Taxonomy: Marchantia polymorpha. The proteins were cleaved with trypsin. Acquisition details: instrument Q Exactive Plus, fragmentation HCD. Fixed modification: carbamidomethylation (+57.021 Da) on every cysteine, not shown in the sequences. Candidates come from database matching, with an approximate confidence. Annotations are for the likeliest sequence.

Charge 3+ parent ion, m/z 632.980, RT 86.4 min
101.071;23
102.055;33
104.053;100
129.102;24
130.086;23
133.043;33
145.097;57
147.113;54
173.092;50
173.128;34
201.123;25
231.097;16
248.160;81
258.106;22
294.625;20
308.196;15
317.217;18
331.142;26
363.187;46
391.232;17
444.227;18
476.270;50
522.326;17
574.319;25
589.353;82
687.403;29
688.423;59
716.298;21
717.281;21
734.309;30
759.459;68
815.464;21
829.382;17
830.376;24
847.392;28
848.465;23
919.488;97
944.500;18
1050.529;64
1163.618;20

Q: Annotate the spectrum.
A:
147.113	y1
248.160	y2
363.187	y3
476.270	y4
589.353	y5
688.423	y6
759.459	y7
919.488	y8
1050.529	y9
1163.618	y10
173.092	b2
734.309	b7
847.392	b8
129.102	y1-H2O
130.086	y1-NH3
716.298	b7-H2O
717.281	b7-NH3
829.382	b8-H2O
830.376	b8-NH3
145.097	a2
331.142	int CAV
444.227	int CAVL
101.071	Imm-Q
104.053	Imm-M
133.043	Imm-C(cam)

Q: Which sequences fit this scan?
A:
- TAMSNTQIMCAVLLDTK (0.99)

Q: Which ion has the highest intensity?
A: The identity of the m/z 104.053 peak is Imm-M: the immonium ion of methionine.

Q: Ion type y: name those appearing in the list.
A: y1, y2, y3, y4, y5, y6, y7, y8, y9 and y10.

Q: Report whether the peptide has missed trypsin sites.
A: Zero.

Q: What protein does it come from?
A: Pyruvate kinase (AXG93_4080s1050, A0A176VWU9), residues 200 to 216.